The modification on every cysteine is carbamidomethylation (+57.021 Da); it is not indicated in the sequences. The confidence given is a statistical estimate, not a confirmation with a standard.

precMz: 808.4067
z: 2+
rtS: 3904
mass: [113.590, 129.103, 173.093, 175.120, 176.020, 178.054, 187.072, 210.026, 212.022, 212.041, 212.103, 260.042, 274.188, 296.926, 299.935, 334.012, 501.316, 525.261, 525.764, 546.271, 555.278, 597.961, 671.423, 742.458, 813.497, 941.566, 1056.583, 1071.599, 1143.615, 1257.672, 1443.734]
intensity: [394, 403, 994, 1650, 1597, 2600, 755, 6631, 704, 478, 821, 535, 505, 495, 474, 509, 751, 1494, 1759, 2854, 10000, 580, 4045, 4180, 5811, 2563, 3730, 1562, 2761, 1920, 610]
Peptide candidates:
- ATGENSDQAAGINIVR (confidence 99%)
Calculated monoisotopic mass: 1614.7962 Da; Precursor mass error: +1.7 ppm; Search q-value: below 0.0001
Fragment ions:
y8 813.497
y7 742.458
y6 671.423
y10 1056.583
y11 1143.615
y9 941.566
y12 1257.672
y1 175.120
b2 173.093
b3-H2O 212.103
internal GE 187.072
y4 501.316
y14 1443.734
y2 274.188

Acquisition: Peptides were produced with trypsin as the protease. Run on Q Exactive.